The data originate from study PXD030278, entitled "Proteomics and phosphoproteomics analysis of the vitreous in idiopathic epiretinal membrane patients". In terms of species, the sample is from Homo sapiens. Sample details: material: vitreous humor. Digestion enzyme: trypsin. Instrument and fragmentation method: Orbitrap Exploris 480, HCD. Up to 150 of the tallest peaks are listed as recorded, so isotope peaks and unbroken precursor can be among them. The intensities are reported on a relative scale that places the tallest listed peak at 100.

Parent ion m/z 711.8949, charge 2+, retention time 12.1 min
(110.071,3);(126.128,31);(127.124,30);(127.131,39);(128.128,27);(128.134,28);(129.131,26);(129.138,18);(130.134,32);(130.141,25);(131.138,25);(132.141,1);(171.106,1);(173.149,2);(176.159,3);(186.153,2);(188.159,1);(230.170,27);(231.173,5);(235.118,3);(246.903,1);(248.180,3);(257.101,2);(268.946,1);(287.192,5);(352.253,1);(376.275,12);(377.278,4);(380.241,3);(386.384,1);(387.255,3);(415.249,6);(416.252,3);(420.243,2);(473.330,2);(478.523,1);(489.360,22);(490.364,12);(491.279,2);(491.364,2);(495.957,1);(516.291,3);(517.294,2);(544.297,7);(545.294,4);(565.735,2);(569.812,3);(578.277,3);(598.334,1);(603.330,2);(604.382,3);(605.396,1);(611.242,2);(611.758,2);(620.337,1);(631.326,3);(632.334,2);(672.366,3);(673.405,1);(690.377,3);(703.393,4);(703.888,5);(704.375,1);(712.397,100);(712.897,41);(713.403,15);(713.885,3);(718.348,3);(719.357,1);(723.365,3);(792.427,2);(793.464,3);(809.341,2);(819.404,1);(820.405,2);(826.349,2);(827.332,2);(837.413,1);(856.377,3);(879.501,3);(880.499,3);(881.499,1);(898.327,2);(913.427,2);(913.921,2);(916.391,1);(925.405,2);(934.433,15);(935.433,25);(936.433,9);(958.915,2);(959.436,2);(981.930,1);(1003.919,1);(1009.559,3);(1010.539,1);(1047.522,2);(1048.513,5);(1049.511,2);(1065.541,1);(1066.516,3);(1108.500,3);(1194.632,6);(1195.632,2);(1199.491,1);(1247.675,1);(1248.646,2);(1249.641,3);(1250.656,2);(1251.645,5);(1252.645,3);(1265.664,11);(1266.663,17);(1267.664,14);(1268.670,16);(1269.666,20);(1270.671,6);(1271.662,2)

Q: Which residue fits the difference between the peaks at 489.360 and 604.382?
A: With a residue mass of 115.027, aspartate (D) matches the gap of 115.022.

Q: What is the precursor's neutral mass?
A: 1421.775 Da = 2 × (m/z − 1.00728).

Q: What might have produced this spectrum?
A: (tmt)-GQESSTDIK(tmt), probability 99%

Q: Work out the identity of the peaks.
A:
126.13	reporter ion
127.12	reporter ion
127.13	reporter ion
128.13	reporter ion
128.13	reporter ion
129.13	reporter ion
129.14	reporter ion
130.13	reporter ion
130.14	reporter ion
131.14	reporter ion
132.14	reporter ion isotope
230.17	whole tag
231.17	whole tag isotope
287.19	b1
376.28	y1
377.28	y1 isotope
387.26	a2
415.25	b2
416.25	b2 isotope
489.36	y2
490.36	y2 isotope
491.36	y2 2nd isotope
516.29	a3
517.29	a3 isotope
544.30	b3
603.33	a4
604.38	y3
631.33	b4
703.39	precursor-17^2+
718.35	b5
719.36	b5 isotope
819.40	b6
879.50	y6
880.50	y6 isotope
881.50	y6 2nd isotope
934.43	b7
1047.52	b8

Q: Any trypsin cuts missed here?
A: The peptide contains none.

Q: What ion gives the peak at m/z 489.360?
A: mz=489.360; ion=y2; description=the last 2 residues (IK), charge 1+

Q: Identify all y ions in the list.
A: y1, y2, y3 and y6.

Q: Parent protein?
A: Complement C1r subcomponent-like protein (C1RL, Q9NZP8), residues 64 to 72.